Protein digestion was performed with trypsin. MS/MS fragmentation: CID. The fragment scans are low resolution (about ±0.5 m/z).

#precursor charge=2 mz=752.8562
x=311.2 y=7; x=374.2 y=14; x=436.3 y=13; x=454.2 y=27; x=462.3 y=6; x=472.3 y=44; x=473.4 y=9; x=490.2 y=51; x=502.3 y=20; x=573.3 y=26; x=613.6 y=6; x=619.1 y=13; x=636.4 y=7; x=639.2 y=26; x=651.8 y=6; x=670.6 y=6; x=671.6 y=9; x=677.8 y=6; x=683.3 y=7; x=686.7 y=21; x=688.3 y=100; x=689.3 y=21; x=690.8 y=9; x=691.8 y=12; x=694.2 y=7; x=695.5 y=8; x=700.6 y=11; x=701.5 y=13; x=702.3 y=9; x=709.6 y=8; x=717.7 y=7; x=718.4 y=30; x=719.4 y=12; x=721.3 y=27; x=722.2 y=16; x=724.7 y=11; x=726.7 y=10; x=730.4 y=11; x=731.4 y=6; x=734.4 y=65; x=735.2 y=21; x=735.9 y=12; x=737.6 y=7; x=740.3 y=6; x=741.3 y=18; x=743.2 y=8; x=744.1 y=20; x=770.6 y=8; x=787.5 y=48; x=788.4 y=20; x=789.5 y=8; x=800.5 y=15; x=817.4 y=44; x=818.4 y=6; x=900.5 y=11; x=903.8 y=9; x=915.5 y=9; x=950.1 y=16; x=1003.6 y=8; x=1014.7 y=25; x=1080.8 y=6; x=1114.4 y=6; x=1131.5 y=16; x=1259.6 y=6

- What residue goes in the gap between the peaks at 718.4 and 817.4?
  With a residue mass of 99.1, valine (V) matches the gap of 99.0.

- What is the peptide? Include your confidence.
  * DIDM(+15.99)NLVDAQQAR - 99%

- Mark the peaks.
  {"688.3": "y6", "787.5": "y7", "817.4": "b7", "718.4": "b6", "573.3": "y5", "689.3": "y6 M+1", "502.3": "y4", "744.1": "prec-H2O²⁺", "788.4": "y7 M+1", "1131.5": "b10", "374.2": "y3", "719.4": "b6 M+1", "900.5": "y8", "915.5": "b8-NH3", "695.5": "y12²⁺", "770.6": "y7-NH3", "1003.6": "b9", "818.4": "b7 M+1", "1114.4": "b10-NH3"}